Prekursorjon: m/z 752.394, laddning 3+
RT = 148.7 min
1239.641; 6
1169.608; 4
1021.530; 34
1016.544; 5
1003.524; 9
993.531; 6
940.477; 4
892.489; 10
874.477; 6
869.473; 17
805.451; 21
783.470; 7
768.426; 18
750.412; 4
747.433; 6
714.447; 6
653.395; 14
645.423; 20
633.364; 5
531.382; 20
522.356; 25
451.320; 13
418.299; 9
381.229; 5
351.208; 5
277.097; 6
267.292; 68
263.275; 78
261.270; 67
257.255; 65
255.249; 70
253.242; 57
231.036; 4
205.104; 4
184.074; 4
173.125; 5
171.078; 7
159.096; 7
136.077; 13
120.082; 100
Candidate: [TMTpro]-LLNC[Carbamidomethyl]SEFAFTDMAK[TMTpro] (secure)
Chemical formula: C88[13C]14H161N19[15N]4O29S2
Calculated mass: 2254.1623 Da
Backbone bonds with an ion: 12 of 13
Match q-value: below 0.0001
Residues the ladder does not order: F7-A8
Peaks accounted for: 120.082 immonium F; 1021.530 b6; 522.356 y2; 805.451 b4; 645.423 b3; 531.382 b2; 768.426 y4; 869.473 y5; 653.395 y3; 451.320 y1; 892.489 b5; 418.299 b1; 1003.524 b6-H2O; 993.531 a6; 874.477 b5-H2O; 1239.641 b8; 1016.544 y6; 750.412 y4-H2O

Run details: Derived from Cricetulus griseus. The sample: run type: fraction series; strain: CHO-K1 GS; material: cells; extract: tryptic peptides, high pH reversed-phase fraction; fraction: fraction 3. Enzymatic digestion was performed using trypsin. Instrument for these spectra: timsTOF Pro.